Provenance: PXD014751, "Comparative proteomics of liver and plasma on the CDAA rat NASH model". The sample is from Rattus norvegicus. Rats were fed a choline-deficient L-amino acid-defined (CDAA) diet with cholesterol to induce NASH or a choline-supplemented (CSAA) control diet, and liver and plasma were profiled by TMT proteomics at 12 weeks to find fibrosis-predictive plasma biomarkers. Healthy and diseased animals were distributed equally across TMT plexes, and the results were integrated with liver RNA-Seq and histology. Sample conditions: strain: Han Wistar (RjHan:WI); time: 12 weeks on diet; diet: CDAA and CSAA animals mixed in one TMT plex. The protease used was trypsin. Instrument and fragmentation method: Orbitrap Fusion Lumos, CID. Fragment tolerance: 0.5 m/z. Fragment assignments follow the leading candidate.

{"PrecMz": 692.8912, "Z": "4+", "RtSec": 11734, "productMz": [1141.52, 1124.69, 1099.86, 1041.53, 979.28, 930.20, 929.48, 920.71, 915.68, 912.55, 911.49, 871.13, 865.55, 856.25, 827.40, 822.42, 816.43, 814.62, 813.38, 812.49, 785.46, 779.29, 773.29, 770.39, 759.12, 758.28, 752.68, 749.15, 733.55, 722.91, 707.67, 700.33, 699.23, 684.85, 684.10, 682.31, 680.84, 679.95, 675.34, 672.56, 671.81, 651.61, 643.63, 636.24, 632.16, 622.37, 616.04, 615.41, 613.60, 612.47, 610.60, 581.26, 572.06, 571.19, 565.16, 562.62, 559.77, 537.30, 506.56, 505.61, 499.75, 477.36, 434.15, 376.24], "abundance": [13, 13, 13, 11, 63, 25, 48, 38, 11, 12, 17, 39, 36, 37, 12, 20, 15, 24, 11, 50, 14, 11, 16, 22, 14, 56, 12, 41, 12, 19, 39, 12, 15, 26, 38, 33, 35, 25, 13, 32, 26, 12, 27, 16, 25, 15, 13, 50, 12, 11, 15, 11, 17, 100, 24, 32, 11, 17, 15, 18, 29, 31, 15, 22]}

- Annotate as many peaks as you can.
  434.15 y3, 571.19 y4, 572.06 y4 isotope, 615.41 b7++, 699.23 y5, 707.67 b9++, 749.15 b10-H2O++, 758.28 b10++, 770.39 y13++, 812.49 y6, 813.38 y6 isotope, 814.62 b11++, 856.25 b12-H2O++, 911.49 y7, 912.55 y7 isotope, 920.71 b13-H2O++, 929.48 b13++, 979.28 b14++, 1099.86 b16++, 1141.52 y9

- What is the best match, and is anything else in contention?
  [TMT6plex]-NSVNK[TMT6plex]LDLATLTEVLQHQMR (near certain)